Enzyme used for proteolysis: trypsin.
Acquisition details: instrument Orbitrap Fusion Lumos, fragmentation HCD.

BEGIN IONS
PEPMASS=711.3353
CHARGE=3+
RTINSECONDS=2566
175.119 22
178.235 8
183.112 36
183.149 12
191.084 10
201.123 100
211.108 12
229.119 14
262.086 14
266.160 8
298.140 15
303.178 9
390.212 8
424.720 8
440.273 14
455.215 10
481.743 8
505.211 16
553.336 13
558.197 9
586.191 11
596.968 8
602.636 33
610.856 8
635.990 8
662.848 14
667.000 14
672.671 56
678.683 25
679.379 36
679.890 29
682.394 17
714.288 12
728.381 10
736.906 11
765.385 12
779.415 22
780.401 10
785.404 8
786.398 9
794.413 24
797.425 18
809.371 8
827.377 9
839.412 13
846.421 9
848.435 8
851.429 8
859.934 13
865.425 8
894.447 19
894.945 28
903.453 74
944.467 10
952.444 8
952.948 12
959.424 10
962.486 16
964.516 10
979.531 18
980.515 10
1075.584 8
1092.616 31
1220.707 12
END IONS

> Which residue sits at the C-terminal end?
Lysine (K)

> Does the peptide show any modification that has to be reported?
Yes (phosphorylation on S10).

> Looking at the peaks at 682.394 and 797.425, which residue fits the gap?
Taking the difference yields 115.031, in agreement with aspartate (D), residue mass 115.027.

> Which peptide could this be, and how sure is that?
1) EVSMDDHKLS(+79.97)LDELHRK: very high, 99%

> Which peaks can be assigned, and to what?
a2 201.123
b2-H2O 211.108
b2 229.119
internal HK 266.160
b3-H2O 298.140
y6-H2O^2+ 390.212
y3 440.273
y10-H3PO4^2+ 610.856
parent-H3PO4^3+ 678.683
y11-H3PO4^2+ 679.379
y5 682.394
y11^2+ 728.381
y12-H3PO4^2+ 736.906
y6-H2O 779.415
y6-NH3 780.401
y13-H3PO4^2+ 794.413
y6 797.425
y14-H3PO4^2+ 859.934
y15-H3PO4^2+ 903.453
b16-H3PO4^2+ 944.467
y15^2+ 952.444
y15^2+ iso1 952.948
y8-H3PO4 979.531
y9-H3PO4 1092.616
y10-H3PO4 1220.707

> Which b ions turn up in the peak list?
b2.

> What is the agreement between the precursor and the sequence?
The theoretical value, m/z 711.3329, yields a relative error of +3.4 ppm.